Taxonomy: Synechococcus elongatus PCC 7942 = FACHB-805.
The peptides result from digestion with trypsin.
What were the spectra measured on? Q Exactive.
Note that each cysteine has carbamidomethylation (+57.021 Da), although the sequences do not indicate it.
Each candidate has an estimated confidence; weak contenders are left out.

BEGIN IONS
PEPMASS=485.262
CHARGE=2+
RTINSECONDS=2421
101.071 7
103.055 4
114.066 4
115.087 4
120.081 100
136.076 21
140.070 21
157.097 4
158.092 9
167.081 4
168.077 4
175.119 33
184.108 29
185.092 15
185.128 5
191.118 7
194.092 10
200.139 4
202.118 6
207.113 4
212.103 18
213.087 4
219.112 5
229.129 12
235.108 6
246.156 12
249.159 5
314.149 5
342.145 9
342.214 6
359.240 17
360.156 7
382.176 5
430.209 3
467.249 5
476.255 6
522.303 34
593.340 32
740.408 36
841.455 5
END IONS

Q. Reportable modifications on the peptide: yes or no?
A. None.

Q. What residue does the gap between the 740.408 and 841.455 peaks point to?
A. Observed difference: 101.047. Matching residue: threonine (T). Residue mass: 101.048.

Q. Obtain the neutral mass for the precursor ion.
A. 968.509 Da, which is the difference m/z − 1.00728 multiplied by 2.

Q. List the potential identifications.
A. QTFAYLAR (confidence 99%)

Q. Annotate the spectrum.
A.
175.119: y1+
246.156: y2+
359.240: y3+
522.303: y4+
593.340: y5+
740.408: y6+
841.455: y7+
158.092: y1-NH3+
229.129: y2-NH3+
342.214: y3-NH3+
212.103: b2-H2O+
213.087: b2-NH3+
360.156: b3-NH3+
430.209: b4-H2O+
101.071: a1+
202.118: a2+
476.255: p-H2O++
185.128: internal-LA
191.118: internal-FA-CO
207.113: internal-AY-CO
219.112: internal-FA
235.108: internal-AY
382.176: internal-FAY
120.081: imm. F
136.076: imm. Y

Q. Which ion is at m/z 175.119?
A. mz=175.119; ion=y1+; description=the last residue (R), charge 1+

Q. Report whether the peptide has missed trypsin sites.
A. No.

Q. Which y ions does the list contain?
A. y1, y2, y3, y4, y5, y6 and y7.